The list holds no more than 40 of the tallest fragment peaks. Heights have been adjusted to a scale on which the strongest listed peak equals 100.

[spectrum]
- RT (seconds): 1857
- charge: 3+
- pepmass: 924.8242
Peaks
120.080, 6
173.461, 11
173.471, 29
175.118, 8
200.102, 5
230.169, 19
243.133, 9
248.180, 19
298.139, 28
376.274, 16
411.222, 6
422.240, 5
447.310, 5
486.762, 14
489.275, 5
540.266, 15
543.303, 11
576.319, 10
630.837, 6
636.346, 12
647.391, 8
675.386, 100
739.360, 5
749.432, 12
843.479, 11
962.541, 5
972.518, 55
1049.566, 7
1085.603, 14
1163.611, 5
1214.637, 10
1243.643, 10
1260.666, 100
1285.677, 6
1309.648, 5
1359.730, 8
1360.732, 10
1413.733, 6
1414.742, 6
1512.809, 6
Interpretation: (tmt)-TTSGVPAEIEAQVPNSNVIFSNIR
Posterior probability: 0.99
Mods: a TMT 6/10/11-plex tag on the N-terminus | Elemental formula: C118[13C]4H199N32[15N]O40 | Share of listed intensity explained: 81% | Cleavages seen: 16 of 23 | Taxon: Chaetomium thermophilum | Observed mass: 2771.451 Da | Residues the ladder does not order: T1-G4, P6-A7, N17-V18, S21-I23
Fragment matches:
m/z 175.118: y1+
m/z 489.275: y4+
m/z 636.346: y5+
m/z 749.432: y6+
m/z 962.541: y8+
m/z 1049.566: y9+
m/z 1163.611: y10+
m/z 1260.666: y11+
m/z 630.837: y11++
m/z 1359.730: y12+
m/z 576.319: b4+
m/z 675.386: b5+
m/z 843.479: b7+
m/z 972.518: b8+
m/z 1085.603: b9+
m/z 1214.637: b10+
m/z 1285.677: b11+
m/z 1413.733: b12+
m/z 1512.809: b13+
m/z 1243.643: y11-NH3+
m/z 647.391: a5+
m/z 200.102: internal-AQ
m/z 243.133: internal-EI
m/z 298.139: internal-PAE
m/z 411.222: internal-PAEI
m/z 540.266: internal-PAEIE
m/z 120.080: immonium F
m/z 230.169: intact tag
m/z 1360.732: y12+ isotope
m/z 1414.742: b12+ isotope

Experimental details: The sample is from Thermochaetoides thermophila. Recorded for this sample: strain: CGMCC 3.17990; material: mycelium; medium: CCM medium; time: 3 days growth; temperature: 30, 50 and 55 °C mixed in one TMT set; fraction: 8. Protease used: trypsin. Acquisition details: instrument Q Exactive Plus, fragmentation HCD.